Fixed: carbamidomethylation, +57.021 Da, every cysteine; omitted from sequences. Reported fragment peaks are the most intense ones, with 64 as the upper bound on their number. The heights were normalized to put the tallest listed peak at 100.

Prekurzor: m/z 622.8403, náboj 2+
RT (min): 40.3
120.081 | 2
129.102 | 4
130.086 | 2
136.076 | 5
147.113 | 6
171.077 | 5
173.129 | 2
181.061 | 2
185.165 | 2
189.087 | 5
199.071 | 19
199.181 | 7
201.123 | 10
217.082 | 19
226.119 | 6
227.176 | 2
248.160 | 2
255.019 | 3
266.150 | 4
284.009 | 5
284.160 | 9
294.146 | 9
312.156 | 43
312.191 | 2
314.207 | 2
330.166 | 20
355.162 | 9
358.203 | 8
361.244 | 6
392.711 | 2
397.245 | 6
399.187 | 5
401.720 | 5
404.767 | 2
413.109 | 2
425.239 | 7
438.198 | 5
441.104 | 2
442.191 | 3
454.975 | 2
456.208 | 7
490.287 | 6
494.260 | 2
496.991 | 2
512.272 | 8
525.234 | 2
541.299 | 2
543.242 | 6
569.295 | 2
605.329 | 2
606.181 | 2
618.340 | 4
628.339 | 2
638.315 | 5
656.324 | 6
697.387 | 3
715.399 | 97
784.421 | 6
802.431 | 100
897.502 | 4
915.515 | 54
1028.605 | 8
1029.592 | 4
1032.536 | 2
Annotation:
y1 +K 147.113
y3 +TL 361.244
y4 +E 490.287
y5 +Q 618.340
y6 +P 715.399
y6++ 358.203
y7 +S 802.431
y7++ 401.720
y8 +L 915.515
y9 +I 1028.605
b2 +ES 217.082
b3 +I 330.166
y1-H2O 129.102
y1-NH3 130.086
y6-H2O 697.387
y7-H2O 784.421
y7-H2O++ 392.711
y8-H2O 897.502
b2-H2O 199.071
b3-H2O 312.156
b4-H2O 425.239
b5-H2O 512.272
a2 189.087
internal SI-CO 173.129
internal IL-CO 199.181
internal SI 201.123
internal PQ 226.119
internal IL 227.176
internal SIL 314.207
internal PQE 355.162
internal SPQE 442.191
internal PQET 456.208
internal PQETL 569.295
Possible identities:
1) ESILSPQETLK, firm
Modified residues: none; Molecular formula: C54H93N13O20; Monoisotopic mass: 1243.6660 Da; Intensity explained: 81%; Bond coverage: 8 of 10; Source protein: Mitochondrial genome maintenance exonuclease 1 (MGME1, Q9BQP7); Observed mass: 1243.666 Da

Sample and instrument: Taxon: Homo sapiens. Which fragmentation method? HCD.